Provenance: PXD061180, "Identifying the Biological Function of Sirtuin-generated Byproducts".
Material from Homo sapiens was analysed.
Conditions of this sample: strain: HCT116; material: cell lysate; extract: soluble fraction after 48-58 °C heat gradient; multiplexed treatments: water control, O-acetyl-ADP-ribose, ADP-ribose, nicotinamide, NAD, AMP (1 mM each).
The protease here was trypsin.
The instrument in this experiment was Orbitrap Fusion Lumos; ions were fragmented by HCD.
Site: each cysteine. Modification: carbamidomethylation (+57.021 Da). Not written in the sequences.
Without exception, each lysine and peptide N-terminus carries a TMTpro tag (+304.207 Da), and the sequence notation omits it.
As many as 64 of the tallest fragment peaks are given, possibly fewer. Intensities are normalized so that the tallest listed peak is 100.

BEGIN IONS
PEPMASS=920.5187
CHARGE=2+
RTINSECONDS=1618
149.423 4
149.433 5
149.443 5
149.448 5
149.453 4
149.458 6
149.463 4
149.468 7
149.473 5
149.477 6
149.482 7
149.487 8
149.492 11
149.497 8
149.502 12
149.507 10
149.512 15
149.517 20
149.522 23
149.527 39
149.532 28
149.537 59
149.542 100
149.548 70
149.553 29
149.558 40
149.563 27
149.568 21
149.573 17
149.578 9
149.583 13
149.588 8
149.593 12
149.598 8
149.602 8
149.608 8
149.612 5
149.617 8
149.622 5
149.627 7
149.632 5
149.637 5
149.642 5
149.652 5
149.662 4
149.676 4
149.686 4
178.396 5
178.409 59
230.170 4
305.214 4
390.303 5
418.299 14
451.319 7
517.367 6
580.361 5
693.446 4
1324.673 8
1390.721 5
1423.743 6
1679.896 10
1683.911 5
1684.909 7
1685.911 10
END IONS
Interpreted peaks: y1 +K (451.319) | y2 +E (580.361) | y3 +L (693.446) | b1 +I (418.299) | b2 +V (517.367) | a1 (390.303) | whole tag (305.214)
Likeliest peptide: IVSNGDEQLEK (confidence 0.90)
Modifications: only the fixed ones
Elemental formula: C67[13C]14H136N16[15N]4O27
Mass error: -0.3 ppm
Cleavages seen: 5 of 10
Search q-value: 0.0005
Organism: Homo sapiens
Precursor neutral mass: 1839.023 Da
Residues whose order the peaks leave open: S3-Q8